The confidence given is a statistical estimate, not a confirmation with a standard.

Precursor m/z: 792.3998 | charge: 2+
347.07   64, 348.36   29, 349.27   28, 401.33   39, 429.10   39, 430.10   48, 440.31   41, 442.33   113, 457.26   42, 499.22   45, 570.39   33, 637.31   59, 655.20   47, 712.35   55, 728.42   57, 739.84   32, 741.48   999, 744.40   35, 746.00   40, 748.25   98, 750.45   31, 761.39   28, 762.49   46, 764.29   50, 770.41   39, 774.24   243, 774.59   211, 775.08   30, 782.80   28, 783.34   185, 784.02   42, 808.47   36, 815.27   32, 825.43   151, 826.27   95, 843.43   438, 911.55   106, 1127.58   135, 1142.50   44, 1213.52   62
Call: SALNASEGIPSDAPVR
Estimated probability: 90%
Calculated monoisotopic mass: 1582.7951 Da | Precursor mass error: -6.3 ppm | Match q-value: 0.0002 | Protein: Uncharacterized protein (AB1Y20_002668, A0AB34JA00) | Location: 14-29 | Measured neutral mass: 1582.785 Da | Order not shown by the fragments: S1-A5, S6-E7, G8-I9, P10-D12, P14-R16
Identified fragments: 440.31: b5-NH3; 442.33: y4; 457.26: b5; 712.35: b8-H2O; 741.48: y7; 783.34: precursor-H2O^2+; 825.43: b9-H2O; 826.27: b9-H2O isotope; 843.43: b9; 911.55: y9; 1127.58: y11; 1142.50: b12; 1213.52: b13

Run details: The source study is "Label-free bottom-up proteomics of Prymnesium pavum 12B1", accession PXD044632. The sample derives from Prymnesium parvum. The proteins were cleaved with trypsin. MS instrument: Orbitrap Fusion | fragmentation: CID. Fragment m/z values are accurate only to about 0.5.